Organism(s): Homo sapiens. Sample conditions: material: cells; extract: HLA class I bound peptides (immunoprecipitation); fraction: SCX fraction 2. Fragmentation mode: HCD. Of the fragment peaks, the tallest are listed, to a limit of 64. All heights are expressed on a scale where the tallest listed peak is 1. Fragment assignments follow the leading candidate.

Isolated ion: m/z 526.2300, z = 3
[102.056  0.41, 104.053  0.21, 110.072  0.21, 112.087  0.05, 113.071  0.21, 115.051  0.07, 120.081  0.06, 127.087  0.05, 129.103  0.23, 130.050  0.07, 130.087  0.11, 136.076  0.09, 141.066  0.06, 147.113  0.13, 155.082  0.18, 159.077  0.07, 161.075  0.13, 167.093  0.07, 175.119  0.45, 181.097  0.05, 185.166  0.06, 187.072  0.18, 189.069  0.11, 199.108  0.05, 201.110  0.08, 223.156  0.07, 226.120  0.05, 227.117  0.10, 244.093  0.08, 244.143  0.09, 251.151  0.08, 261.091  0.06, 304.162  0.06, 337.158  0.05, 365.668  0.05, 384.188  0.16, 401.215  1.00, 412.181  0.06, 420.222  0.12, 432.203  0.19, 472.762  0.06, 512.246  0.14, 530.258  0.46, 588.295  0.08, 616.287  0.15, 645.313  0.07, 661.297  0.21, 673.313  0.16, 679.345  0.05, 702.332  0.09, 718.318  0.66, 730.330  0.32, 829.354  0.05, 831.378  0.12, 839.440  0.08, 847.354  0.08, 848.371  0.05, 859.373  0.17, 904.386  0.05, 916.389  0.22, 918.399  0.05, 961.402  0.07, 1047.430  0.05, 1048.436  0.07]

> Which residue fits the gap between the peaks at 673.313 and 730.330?
The peaks are 57.017 apart, matching glycine (G) with residue mass 57.021.

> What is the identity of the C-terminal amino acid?
Arginine (R).

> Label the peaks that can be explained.
ion	m/z
y1	175.119
y2	304.162
y3	401.215
y3²⁺	201.110
y4	530.258
y5	661.297
y6	718.318
y7	847.354
y8	904.386
y9	961.402
y10	1048.436
b2	244.143
b4	432.203
b6	616.287
b7	673.313
b7²⁺	337.158
b8	730.330
b8²⁺	365.668
b9	859.373
b10	916.389
b11	1047.430
y3-NH3	384.188
y4-H2O	512.246
y7-H2O	829.354
b2-NH3	227.117
a6	588.295
a7	645.313
a8	702.332
a9	831.378
int GG	115.051
int GP-CO	127.087
int GP	155.082
int GE-CO	159.077
int MG-CO	161.075
int GE	187.072
int MG	189.069
int GGE	244.093
int ME	261.091
Imm-E	102.056
Imm-M	104.053
Imm-R-NH3	112.087

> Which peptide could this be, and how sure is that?
SRMGPSGGEGMEPER
Assignment confidence: very high, 99%